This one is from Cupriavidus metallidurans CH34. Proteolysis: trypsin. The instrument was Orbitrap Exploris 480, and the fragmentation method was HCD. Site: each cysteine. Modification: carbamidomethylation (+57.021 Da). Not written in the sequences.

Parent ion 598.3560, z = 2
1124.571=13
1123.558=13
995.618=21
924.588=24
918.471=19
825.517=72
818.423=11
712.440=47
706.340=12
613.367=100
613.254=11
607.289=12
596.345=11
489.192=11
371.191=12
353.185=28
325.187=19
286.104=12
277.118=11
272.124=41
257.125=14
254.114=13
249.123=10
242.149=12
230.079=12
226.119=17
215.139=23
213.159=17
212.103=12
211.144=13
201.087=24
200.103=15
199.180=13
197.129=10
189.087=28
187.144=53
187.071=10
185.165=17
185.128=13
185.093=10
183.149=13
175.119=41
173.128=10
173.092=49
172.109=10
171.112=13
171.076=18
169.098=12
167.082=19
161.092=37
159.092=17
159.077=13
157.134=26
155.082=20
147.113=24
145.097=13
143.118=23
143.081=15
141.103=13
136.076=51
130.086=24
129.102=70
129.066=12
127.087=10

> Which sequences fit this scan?
EAAVLVPLVER
P(correct): 0.99

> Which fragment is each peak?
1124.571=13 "?"
1123.558=13 "?"
995.618=21 "y9+"
924.588=24 "y8+"
918.471=19 "?"
825.517=72 "y7+"
818.423=11 "?"
712.440=47 "y6+"
706.340=12 "?"
613.367=100 "y5+"
613.254=11 "?"
607.289=12 "?"
596.345=11 "y5-NH3+"
489.192=11 "?"
371.191=12 "b4+"
353.185=28 "b4-H2O+"
325.187=19 "?"
286.104=12 "?"
277.118=11 "?"
272.124=41 "b3+"
257.125=14 "?"
254.114=13 "b3-H2O+"
249.123=10 "?"
242.149=12 "AAV internal"
230.079=12 "?"
226.119=17 "?"
215.139=23 "?"
213.159=17 "?"
212.103=12 "?"
211.144=13 "?"
201.087=24 "b2+"
200.103=15 "?"
199.180=13 "?"
197.129=10 "?"
189.087=28 "?"
187.144=53 "?"
187.071=10 "?"
185.165=17 "?"
185.128=13 "?"
185.093=10 "?"
183.149=13 "?"
175.119=41 "y1+"
173.128=10 "?"
173.092=49 "a2+"
172.109=10 "?"
171.112=13 "?"
171.076=18 "?"
169.098=12 "?"
167.082=19 "?"
161.092=37 "?"
159.092=17 "?"
159.077=13 "?"
157.134=26 "?"
155.082=20 "?"
147.113=24 "?"
145.097=13 "?"
143.118=23 "?"
143.081=15 "?"
141.103=13 "?"
136.076=51 "?"
130.086=24 "?"
129.102=70 "?"
129.066=12 "?"
127.087=10 "?"

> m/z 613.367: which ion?
Identity of m/z 613.367: y5+ - the last 5 residues (PLVER), charge 1+.

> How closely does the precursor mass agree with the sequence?
The error is +0.2 ppm relative to the theoretical m/z of 598.3559.

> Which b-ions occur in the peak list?
b2, b3 and b4.

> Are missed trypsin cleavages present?
No.